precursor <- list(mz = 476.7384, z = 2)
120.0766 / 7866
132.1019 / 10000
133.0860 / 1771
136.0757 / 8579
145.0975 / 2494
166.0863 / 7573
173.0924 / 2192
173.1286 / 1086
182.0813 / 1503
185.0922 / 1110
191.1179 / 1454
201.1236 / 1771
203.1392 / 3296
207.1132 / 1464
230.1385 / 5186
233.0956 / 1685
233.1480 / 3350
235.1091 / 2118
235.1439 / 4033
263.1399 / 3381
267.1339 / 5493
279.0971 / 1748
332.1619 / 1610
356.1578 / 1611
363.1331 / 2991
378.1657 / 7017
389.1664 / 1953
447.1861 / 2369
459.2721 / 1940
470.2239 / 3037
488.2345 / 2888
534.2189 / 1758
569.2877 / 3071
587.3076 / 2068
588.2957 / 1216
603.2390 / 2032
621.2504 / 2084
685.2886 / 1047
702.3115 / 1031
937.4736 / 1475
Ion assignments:
m/z 132.1019: y(1) +L
m/z 233.1480: y(2) +T
m/z 185.0922: b(2) +SP
m/z 332.1619: b(3) +F
m/z 534.2189: b(5) +SD
m/z 621.2504: b(6) +S
m/z 603.2390: b(6)-H2O
m/z 702.3115: b(7)-H2O
Ranking: {"SPFSDSVTL": 0.99}
Mods: none | Theoretical neutral mass: 951.4549 Da | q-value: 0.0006 | From protein: Intermembrane lipid transfer protein VPS13B (VPS13B, Q7Z7G8) | Measured neutral mass: 951.462 Da | Residues the ladder does not order: S1-P2, S4-D5

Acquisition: This one is from Homo sapiens. Sample details: strain: C1R.B*35:01; material: B-lymphoblastoid cells; genotype: transfected with HLA-B*35:01; treatment: uninfected; extract: HLA class I peptides immunopurified with W6/32 antibody; fraction: pool 1. Digestion: none; peptides measured without protease treatment. Instrument | Q Exactive.